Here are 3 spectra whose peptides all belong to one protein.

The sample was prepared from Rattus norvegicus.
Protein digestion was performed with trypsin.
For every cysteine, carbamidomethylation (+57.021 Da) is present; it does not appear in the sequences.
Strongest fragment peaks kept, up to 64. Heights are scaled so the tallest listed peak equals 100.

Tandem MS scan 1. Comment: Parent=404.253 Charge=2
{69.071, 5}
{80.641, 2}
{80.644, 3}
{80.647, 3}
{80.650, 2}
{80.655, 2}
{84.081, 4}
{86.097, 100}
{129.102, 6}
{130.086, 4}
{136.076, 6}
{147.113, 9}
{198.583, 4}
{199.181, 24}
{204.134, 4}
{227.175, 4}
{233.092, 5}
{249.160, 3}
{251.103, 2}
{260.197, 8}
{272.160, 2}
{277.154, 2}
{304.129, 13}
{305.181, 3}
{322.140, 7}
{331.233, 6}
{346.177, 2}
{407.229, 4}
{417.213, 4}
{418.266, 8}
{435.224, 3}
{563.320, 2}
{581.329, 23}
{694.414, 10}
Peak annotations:
m/z 84.081: immonium K-NH3
m/z 86.097: immonium L/I
m/z 129.102: y1-H2O
m/z 130.086: y1-NH3
m/z 136.076: immonium Y
m/z 147.113: y1
m/z 199.181: a2
m/z 227.175: b2
m/z 233.092: int YS-H2O
m/z 249.160: int LY-CO
m/z 251.103: int YS
m/z 260.197: y2
m/z 272.160: int SAL
m/z 277.154: int LY
m/z 304.129: int YSA-H2O
m/z 322.140: int YSA
m/z 331.233: y3
m/z 418.266: y4
m/z 435.224: int LYSA
m/z 563.320: y5-H2O
m/z 581.329: y5
m/z 694.414: y6
Best hit: ILYSALK
Est. probability: 0.99

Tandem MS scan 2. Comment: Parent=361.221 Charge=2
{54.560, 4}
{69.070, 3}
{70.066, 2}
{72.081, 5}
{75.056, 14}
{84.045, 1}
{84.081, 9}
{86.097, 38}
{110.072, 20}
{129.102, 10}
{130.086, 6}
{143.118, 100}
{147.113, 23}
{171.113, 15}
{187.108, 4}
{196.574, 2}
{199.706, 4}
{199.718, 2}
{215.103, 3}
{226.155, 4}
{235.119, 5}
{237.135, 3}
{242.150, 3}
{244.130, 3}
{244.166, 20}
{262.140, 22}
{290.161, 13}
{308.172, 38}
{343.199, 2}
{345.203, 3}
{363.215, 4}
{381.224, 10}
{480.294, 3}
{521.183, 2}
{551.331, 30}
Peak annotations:
m/z 70.066: immonium P
m/z 72.081: immonium V
m/z 84.081: immonium K-NH3
m/z 86.097: immonium L/I
m/z 110.072: immonium H
m/z 129.102: y1-H2O
m/z 130.086: y1-NH3
m/z 143.118: a2
m/z 147.113: y1
m/z 171.113: b2
m/z 226.155: y2-H2O
m/z 235.119: int HP
m/z 237.135: int VH
m/z 242.150: b3
m/z 244.166: y2
m/z 308.172: int AVH
m/z 363.215: y3-H2O
m/z 381.224: y3
m/z 480.294: y4
m/z 551.331: y5
Best hit: GIAVHPK
Est. probability: 0.99

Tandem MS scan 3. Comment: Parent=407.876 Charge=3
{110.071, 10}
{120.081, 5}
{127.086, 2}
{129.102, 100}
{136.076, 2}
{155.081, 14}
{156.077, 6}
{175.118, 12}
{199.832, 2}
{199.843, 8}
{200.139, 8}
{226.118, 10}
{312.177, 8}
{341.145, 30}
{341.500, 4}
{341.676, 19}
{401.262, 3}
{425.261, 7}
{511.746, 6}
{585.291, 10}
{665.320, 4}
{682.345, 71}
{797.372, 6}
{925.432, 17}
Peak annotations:
m/z 110.071: immonium H
m/z 127.086: int PG-CO
m/z 155.081: int PG
m/z 175.118: y1
m/z 200.139: b2
m/z 226.118: int PGA
m/z 312.177: y2
m/z 341.145: int PGAD
m/z 341.500: y9+++
m/z 341.676: y5++
m/z 425.261: y3
m/z 511.746: y9++
m/z 585.291: y4
m/z 665.320: y5-NH3
m/z 682.345: y5
m/z 925.432: y8
Best hit: AKPGADPCLHR
Est. probability: 0.98

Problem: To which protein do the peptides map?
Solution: Pro-epidermal growth factor (Egf, P07522).

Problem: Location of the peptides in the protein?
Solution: ILYSALK (260-266), GIAVHPK (604-610), AKPGADPCLHR (740-750).

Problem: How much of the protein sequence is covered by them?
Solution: 25 out of 1133 residues (2%).